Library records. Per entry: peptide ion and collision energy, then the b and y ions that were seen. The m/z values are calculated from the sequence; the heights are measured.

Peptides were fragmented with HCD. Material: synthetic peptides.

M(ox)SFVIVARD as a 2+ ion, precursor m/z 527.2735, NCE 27
235.075:52 b2
287.171:2 y5²⁺
290.146:6 y2
361.183:24 y3
382.143:52 b3
410.240:3 y7²⁺
460.251:53 y4
460.755:7 b8²⁺
481.212:29 b4
573.336:100 y5
594.296:8 b5
672.404:72 y6
693.364:2 b6
819.472:43 y7
906.504:13 y8
920.502:1 b8

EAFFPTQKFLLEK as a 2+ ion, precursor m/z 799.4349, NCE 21
147.113:13 y1
201.087:11 b2
276.155:19 y2
348.155:52 b3
389.239:9 y3
495.224:23 b4
502.324:3 y4
552.327:33 y9²⁺
625.861:50 y10²⁺
649.392:4 y5
699.395:43 y11²⁺
726.382:3 b12²⁺
734.914:18 y12²⁺
777.487:3 y6
821.383:2 b7
1006.593:5 y8
1096.546:4 b9
1103.646:100 y9
1209.630:9 b10
1250.714:12 y10
1322.714:12 b11
1397.783:4 y11
1451.757:10 b12

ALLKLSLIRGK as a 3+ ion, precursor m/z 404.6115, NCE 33
147.113:9 y1
185.128:16 b2
204.134:14 y2
237.163:2 y4²⁺
293.705:3 y5²⁺
337.221:4 y6²⁺
360.235:10 y3
393.763:8 y7²⁺
457.811:30 y8²⁺
473.319:33 y4
514.353:17 y9²⁺
539.392:3 b5
570.895:5 y10²⁺
586.404:20 y5
626.424:3 b6
673.436:81 y6
786.520:100 y7
914.615:11 y8

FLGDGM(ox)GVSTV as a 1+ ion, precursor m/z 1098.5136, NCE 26
261.160:2 b2
306.166:2 y3
433.208:7 b4
462.256:3 y5
609.291:15 y6
637.265:27 b6
666.313:21 y7
694.286:20 b7
781.340:6 y8
793.355:100 b8
838.361:40 y9
880.387:25 b9
951.445:6 y10
981.435:18 b10

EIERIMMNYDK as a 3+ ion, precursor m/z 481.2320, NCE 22
147.113:3 y1
243.134:1 b2
262.140:4 y2
335.647:8 y5²⁺
401.167:5 y6²⁺
425.203:10 y3
535.760:22 y8²⁺
539.246:39 y4
600.281:42 y9²⁺
641.362:2 b5
656.823:4 y10²⁺
670.286:100 y5
801.327:19 y6
914.411:2 y7

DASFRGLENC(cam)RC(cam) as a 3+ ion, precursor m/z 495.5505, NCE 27
179.048:2 y1
187.071:13 b2
274.103:1 b3
305.115:1 y4²⁺
335.150:1 y2
495.180:4 y3
532.740:3 y8²⁺
606.274:16 y9²⁺
609.223:8 y4
649.790:100 y10²⁺
685.309:4 y11²⁺
738.266:3 y5
747.378:1 b7

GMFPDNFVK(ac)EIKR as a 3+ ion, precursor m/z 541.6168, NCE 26
175.119:2 y1
189.069:7 b2
336.138:3 b3
416.298:1 y3
538.317:7 y8²⁺
545.341:2 y4
595.830:8 y9²⁺
644.356:100 y10²⁺
715.446:4 y5
717.891:44 y11²⁺
814.515:3 y6
961.583:1 y7
1075.626:2 y8
1190.653:1 y9

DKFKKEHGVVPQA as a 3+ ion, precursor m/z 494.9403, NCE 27
218.114:1 y2
244.129:2 b2
315.166:5 y3
535.293:7 b9²⁺
584.827:100 b10²⁺
633.354:15 b11²⁺
697.383:17 b12²⁺

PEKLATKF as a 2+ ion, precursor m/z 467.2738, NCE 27
166.086:27 y1
227.103:34 b2
294.181:15 y2
354.226:7 y6²⁺
355.198:12 b3
384.734:100 b7²⁺
395.229:7 y3
418.747:5 y7²⁺
466.266:16 y4
468.282:13 b4
539.319:9 b5
579.350:20 y5
640.366:20 b6
707.445:41 y6
768.461:7 b7
836.488:27 y7